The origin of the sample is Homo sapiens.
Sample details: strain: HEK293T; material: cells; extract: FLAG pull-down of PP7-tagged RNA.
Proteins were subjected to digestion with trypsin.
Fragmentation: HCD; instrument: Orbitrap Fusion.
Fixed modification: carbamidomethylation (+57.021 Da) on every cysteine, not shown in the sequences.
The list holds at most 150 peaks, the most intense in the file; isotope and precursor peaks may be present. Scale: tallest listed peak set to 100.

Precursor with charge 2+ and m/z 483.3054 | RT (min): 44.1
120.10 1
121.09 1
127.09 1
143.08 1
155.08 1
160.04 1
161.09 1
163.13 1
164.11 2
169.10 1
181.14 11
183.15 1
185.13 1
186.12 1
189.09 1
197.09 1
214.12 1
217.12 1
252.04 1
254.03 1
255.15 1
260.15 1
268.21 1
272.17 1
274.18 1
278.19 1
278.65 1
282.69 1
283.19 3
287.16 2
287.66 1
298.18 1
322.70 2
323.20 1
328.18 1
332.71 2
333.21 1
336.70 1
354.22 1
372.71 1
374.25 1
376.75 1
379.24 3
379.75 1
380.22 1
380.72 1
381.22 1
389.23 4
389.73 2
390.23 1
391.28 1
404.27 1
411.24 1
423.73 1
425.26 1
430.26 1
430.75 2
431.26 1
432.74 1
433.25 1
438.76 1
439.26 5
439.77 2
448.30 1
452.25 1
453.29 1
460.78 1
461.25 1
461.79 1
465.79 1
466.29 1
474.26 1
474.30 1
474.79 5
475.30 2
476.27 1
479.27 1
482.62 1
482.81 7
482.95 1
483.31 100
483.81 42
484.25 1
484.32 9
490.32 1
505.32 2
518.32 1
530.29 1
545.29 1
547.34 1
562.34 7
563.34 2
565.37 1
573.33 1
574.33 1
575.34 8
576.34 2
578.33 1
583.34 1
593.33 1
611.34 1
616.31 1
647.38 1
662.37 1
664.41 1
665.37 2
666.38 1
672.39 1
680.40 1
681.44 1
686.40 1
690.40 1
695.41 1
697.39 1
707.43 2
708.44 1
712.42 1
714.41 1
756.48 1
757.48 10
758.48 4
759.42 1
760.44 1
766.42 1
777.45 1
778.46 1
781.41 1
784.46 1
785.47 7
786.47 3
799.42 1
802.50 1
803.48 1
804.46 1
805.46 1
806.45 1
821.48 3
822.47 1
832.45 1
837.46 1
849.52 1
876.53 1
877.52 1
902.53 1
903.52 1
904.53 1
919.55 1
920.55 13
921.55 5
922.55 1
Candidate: R(+6.02)QGGLGPIR(+6.02)
Reliability: 98%
Theoretical neutral mass: 964.5969 Da
Organism: Homo sapiens
Observed mass: 964.596 Da
Explained peaks:
483.31	precursor++
483.81	precursor++ M+1
181.14	y_1
757.48	a_8
575.34	b_6
785.47	b_8
474.79	precursor-NH3++
758.48	a_8 M+1
786.47	b_8 M+1
475.30	precursor-NH3++ M+1
576.34	b_6 M+1
164.11	y_1-NH3
803.48	y_8
547.34	a_6
474.30	precursor-H2O++
336.70	b_7++
448.30	y_4
374.25	y_3-NH3
328.18	b_7-NH3++
672.39	b_7
391.28	y_3
518.32	b_5
490.32	a_5
163.13	y_1-H2O